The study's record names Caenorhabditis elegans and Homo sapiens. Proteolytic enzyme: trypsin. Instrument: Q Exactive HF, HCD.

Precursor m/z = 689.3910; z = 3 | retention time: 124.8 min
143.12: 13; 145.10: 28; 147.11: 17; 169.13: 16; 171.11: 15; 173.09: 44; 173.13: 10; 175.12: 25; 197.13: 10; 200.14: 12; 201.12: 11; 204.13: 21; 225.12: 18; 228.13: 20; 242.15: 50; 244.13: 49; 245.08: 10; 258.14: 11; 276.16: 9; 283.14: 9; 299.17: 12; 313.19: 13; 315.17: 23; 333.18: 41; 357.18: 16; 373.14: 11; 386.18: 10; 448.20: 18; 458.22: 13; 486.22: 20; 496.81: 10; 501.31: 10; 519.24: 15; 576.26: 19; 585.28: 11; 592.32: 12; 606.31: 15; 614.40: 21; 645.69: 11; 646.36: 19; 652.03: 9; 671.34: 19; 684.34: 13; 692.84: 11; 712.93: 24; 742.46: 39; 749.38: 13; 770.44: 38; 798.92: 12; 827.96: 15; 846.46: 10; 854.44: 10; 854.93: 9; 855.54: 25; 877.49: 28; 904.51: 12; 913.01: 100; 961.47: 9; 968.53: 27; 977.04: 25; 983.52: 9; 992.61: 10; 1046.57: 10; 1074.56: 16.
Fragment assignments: 175.12 = y1 +R, 501.31 = y4 +VNI, 614.40 = y5 +L, 742.46 = y6 +Q, 855.54 = y7 +L, 992.61 = y8 +H, 496.81 = y8^2, 712.93 = y11^2 +RYI, 770.44 = y12^2 +D, 827.96 = y13^2 +D, 877.49 = y14^2 +V, 913.01 = y15^2 +A, 977.04 = y16^2 +Q, 242.15 = b2 +IQ, 313.19 = b3 +A, 961.47 = b8, 1074.56 = b9 +I, 606.31 = b10^2 +H, 968.53 = y16-NH3^2, 225.12 = b2-NH3, 1046.57 = a9, 143.12 = int(AV-CO), 171.11 = int(AV), 200.14 = int(NI-CO), 228.13 = int(NI), 299.17 = int(QAV)
Putative peptide: IQAVDDRYIHLQLVNIR (firm, 99%)
Mods: none
Elemental formula: C92H152N28O26
Monoisotopic mass: 2065.1433 Da
Bonds covered: 13 of 16
Neutral mass: 2065.151 Da
Stretches of unproven order: R7-Y8, V14-I16